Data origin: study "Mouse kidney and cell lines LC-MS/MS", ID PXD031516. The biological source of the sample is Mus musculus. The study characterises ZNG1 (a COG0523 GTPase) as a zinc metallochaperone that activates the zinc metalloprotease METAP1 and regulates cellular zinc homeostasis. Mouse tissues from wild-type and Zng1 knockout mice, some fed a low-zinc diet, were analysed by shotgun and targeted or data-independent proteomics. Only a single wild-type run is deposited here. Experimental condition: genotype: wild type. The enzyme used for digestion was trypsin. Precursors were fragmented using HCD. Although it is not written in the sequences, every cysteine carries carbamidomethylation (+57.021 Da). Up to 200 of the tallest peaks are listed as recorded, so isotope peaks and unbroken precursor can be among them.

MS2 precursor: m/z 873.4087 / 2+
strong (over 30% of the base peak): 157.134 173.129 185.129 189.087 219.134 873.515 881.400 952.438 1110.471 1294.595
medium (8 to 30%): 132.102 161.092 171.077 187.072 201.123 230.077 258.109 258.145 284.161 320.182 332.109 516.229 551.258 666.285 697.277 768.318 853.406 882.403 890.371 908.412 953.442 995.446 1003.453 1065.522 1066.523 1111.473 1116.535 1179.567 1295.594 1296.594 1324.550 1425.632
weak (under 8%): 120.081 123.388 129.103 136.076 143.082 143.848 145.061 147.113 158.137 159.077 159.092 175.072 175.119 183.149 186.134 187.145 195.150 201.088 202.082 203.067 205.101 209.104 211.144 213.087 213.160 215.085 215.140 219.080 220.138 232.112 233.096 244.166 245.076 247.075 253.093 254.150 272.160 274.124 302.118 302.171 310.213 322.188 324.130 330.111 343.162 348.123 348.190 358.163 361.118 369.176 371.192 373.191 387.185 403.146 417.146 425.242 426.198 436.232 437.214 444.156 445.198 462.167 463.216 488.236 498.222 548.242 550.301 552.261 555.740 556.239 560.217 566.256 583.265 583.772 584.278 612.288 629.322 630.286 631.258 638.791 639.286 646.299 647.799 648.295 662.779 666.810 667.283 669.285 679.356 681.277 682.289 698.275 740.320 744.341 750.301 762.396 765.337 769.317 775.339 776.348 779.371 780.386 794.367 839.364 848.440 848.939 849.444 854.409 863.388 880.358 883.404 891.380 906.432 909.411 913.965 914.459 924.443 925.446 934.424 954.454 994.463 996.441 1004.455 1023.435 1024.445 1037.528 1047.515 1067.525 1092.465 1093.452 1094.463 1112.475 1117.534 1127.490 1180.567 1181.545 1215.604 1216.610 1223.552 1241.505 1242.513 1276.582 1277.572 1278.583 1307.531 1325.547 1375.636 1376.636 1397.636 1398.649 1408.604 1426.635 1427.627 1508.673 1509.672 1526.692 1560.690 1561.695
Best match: AISDELDHALNDMTSI picked at isotope +1
Conf.: 90%
Elemental formula: C72H117N19O29S | Calculated mass: 1743.7985 Da | Share of listed intensity explained: 58% | Bond coverage: 13 of 15 | Precursor neutral mass: 1744.803 Da (M+1 peak)
Peak assignments: 157.13: a2, 219.13: y2, 1294.60: b12, 185.13: b2, 189.09: internal TS, 952.44: b9, 881.40: b8, 1295.59: b12 13C, 1065.52: b10, 132.10: y1, 171.08: internal TS-H2O, 161.09: internal TS-CO, 230.08: internal ND, 201.12: y2-H2O, 953.44: b9 13C, 1179.57: b11, 1066.52: b10 13C, 853.41: a8, 320.18: y3, 1425.63: b13, 882.40: b8 13C, 516.23: b5, 332.11: internal SDE, 1296.59: b12 13C2, 330.11: internal DMT-H2O, 219.08: internal DM-CO, 647.80: b12^2, 1180.57: b11 13C, 203.07: internal SD, 924.44: a9, 361.12: internal NDM, 437.21: internal LDHA, 247.08: internal DM, 233.10: internal MT, 272.16: b3, 158.14: a2 13C, 1426.64: b13 13C, 1508.67: b14-H2O, 1277.57: b12-NH3, 209.10: internal HA, 324.13: internal DHA, 744.34: b7, 220.14: y2 13C, 648.30: b12^2 13C, 302.17: y3-H2O, 348.12: internal DMT, 215.09: internal MT-H2O, 934.42: b9-H2O, 863.39: b8-H2O, 639.29: b12-NH3^2, 1509.67: b14-H2O 13C, 498.22: b5-H2O, 343.16: internal LND, 854.41: a8 13C, 925.45: a9 13C, 387.19: b4, 1276.58: b12-H2O, 253.09: internal DH, 638.79: b12-H2O^2, 245.08: internal DE, 1037.53: a10, 1397.64: a13, 1278.58: b12-NH3 13C, 1067.53: b10 13C2, 1427.63: b13 13C2, 205.10: internal MT-CO, 462.17: internal NDMT, 1560.69: y14, 358.16: internal DEL, 369.18: b4-H2O, 488.24: a5, 1408.60: b13-NH3, 186.13: b2 13C, 244.17: a3, 436.23: internal HALN, 883.40: b8 13C2, 1047.52: b10-H2O, 202.08: internal ND-CO, 548.24: y5-H2O, 322.19: internal HAL, 1398.65: a13 13C, 1526.69: b14, 1561.70: y14 13C, 175.07: internal SD-CO, 254.15: b3-H2O